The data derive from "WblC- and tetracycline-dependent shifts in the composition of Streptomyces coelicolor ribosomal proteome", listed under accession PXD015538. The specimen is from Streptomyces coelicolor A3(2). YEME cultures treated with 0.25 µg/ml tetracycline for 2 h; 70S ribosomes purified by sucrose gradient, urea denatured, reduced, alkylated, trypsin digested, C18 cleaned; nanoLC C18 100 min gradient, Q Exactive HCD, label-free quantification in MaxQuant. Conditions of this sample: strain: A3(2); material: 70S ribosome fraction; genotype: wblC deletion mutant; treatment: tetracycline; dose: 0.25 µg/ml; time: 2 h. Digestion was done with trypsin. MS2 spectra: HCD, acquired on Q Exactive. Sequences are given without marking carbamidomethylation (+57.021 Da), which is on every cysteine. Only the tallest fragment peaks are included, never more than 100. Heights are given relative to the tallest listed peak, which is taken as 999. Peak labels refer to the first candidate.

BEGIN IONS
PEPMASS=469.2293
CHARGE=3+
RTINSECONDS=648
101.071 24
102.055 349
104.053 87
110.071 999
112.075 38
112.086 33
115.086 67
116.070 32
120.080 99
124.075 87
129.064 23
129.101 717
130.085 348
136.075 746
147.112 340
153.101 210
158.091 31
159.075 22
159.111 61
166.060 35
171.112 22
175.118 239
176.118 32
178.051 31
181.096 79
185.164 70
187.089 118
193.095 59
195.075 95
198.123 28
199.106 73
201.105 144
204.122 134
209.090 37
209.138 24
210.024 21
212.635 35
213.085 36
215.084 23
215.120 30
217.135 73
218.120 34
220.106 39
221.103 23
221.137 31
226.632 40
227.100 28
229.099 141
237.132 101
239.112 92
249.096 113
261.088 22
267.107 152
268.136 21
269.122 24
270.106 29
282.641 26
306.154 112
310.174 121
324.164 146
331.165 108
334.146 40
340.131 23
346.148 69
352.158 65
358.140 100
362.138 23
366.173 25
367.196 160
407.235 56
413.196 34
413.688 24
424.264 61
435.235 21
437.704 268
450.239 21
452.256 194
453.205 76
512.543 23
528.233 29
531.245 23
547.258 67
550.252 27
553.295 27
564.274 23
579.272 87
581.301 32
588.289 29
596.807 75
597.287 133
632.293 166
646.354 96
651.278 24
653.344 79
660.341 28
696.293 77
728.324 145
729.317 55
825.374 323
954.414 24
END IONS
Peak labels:
147.112  y1
310.174  y2
367.196  y3
597.287  y5
728.324  y6
825.374  y7
413.196  y7^2+
954.414  y8
452.256  b4
226.632  b4^2+
581.301  b5
129.101  y1-H2O
130.085  y1-NH3
450.239  y4-H2O
579.272  y5-H2O
198.123  b2-H2O
199.106  b2-NH3
435.235  b4-NH3
218.120  b4-NH3^2+
564.274  b5-NH3
282.641  b5-NH3^2+
660.341  b6-H2O
331.165  b6-NH3^2+
424.264  a4
159.075  int. TG
201.105  int. PM-CO
209.090  int. EP-H2O
209.138  int. VH-CO
227.100  int. EP
229.099  int. PM
237.132  int. VH
239.112  int. HE-CO
249.096  int. HE-H2O
261.088  int. ME
267.107  int. HE
306.154  int. SVH-H2O
324.164  int. SVH
340.131  int. EPM-H2O
358.140  int. EPM
362.138  int. MET
366.173  int. VHE
453.205  int. SVHE
102.055  imm E
104.053  imm M
110.071  imm H
136.075  imm Y
Best match: KSVHEPMETGYK - high
Modified residues: none
Elemental formula: C61H96N16O20S
Calculated mass: 1404.6708 Da
Error: -3.3 ppm
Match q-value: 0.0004
Taxon: Streptomyces coelicolor
Precursor neutral mass: 1404.666 Da